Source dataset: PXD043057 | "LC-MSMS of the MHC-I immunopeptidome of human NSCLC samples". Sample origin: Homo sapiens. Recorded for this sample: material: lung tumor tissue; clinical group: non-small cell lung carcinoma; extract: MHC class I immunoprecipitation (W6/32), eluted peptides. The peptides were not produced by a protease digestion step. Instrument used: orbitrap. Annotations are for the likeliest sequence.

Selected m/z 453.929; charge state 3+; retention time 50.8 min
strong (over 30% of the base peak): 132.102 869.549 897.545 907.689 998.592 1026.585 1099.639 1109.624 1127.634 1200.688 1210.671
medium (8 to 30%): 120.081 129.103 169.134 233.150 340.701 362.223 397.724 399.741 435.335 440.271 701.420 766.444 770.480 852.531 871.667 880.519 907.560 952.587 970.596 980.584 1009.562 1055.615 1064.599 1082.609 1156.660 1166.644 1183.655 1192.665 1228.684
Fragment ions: y1 = 132.102; y2 = 233.150; b5 = 701.420; b6++ = 399.741; b7 = 897.545; b8 = 1026.585; b9 = 1127.634; b10 = 1228.684; b7-NH3 = 880.519; b7-H2O++ = 440.271; b8-NH3 = 1009.562; b9-H2O = 1109.624; b10-H2O = 1210.671; a7 = 869.549; a8 = 998.592; a9 = 1099.639; a10 = 1200.688
Match: RPRKYPVETTL, probability 99%
Modifications: none
Chemical formula: C61H102N18O17
Monoisotopic mass: 1358.7670 Da
Bond coverage: 6 of 10
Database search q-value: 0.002
Protein match: Biorientation of chromosomes in cell division protein 1-like 1 (BOD1L1, Q8NFC6)